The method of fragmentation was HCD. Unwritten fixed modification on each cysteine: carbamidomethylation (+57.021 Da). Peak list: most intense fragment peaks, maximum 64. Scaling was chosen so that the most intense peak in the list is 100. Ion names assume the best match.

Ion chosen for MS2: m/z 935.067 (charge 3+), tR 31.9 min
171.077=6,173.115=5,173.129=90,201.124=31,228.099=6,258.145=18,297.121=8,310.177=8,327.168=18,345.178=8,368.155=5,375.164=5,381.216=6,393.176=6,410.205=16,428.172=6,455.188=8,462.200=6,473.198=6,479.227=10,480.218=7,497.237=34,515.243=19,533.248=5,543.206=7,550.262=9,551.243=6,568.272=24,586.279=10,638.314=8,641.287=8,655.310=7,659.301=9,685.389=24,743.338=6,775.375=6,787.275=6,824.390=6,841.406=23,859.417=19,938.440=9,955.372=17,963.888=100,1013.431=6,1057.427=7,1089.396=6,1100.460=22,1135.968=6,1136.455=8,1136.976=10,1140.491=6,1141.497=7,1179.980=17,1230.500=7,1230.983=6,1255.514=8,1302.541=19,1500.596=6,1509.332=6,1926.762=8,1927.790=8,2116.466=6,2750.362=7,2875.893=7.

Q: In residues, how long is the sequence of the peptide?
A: It has 26 residues.

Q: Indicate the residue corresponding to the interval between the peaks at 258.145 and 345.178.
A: Subtraction gives 87.033, which matches the residue mass of serine (S) (87.032).

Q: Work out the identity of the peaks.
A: 310.177 (y2+); 381.216 (y3+); 638.314 (y5+); 775.375 (y6+); 938.440 (y7+); 1140.491 (y9+); 1255.514 (y10+); 1926.762 (y16+); 963.888 (y16++); 1013.431 (y17++); 1100.460 (y19++); 1135.968 (y20++); 201.124 (b2+); 258.145 (b3+); 345.178 (b4+); 955.372 (y16-NH3++); 327.168 (b4-H2O+); 515.243 (b6-H2O+); 586.279 (b7-H2O+); 859.417 (b10-H2O+); 173.129 (a2+); 543.206 (internal PNTDD); 1141.497 (y9+ isotope)

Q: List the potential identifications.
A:
- SIGSTSASSVPNTDDEDSDYHQEAYK: firm